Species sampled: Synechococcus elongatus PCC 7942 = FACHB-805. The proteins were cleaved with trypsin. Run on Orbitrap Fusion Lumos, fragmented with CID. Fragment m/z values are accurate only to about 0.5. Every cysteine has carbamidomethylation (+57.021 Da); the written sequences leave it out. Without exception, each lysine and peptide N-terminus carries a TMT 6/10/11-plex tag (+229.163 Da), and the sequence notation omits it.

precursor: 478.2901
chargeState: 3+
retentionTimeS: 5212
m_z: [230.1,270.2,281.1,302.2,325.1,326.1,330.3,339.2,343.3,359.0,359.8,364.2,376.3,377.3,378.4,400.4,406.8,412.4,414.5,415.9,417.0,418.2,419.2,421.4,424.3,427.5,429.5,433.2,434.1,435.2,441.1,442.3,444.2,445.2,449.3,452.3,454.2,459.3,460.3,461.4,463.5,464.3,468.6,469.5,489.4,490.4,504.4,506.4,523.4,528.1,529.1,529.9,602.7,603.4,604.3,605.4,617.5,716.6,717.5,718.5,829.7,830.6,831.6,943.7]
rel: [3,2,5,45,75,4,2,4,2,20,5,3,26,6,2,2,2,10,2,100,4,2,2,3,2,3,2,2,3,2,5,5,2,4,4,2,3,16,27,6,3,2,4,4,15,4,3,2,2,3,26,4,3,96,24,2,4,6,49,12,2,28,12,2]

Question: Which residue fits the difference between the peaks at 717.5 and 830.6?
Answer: The difference is 113.1, which corresponds to leucine or isoleucine (L/I), residue mass 113.1.

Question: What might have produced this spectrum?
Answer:
1. FGLGLLPAM[Oxidation]IR, probability 99%

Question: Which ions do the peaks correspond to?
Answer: 270.2 y(2)-H2O, 302.2 y(5)²⁺, 359.0 y(6)²⁺, 415.9 b(6)²⁺, 506.4 y(4), 529.1 y(10)²⁺, 603.4 y(5), 716.6 y(6), 717.5 b(5), 718.5 b(5) 13C, 829.7 y(7), 830.6 b(6), 831.6 b(6) 13C

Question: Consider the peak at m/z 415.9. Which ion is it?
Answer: Assignment for m/z 415.9: b(6)²⁺, i.e. the first 6 residues (FGLGLL), charge 2+.

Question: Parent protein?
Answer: 15-cis-phytoene desaturase (pds, P26294), residues 128 to 138 (not unique: other genes encoding it, 1).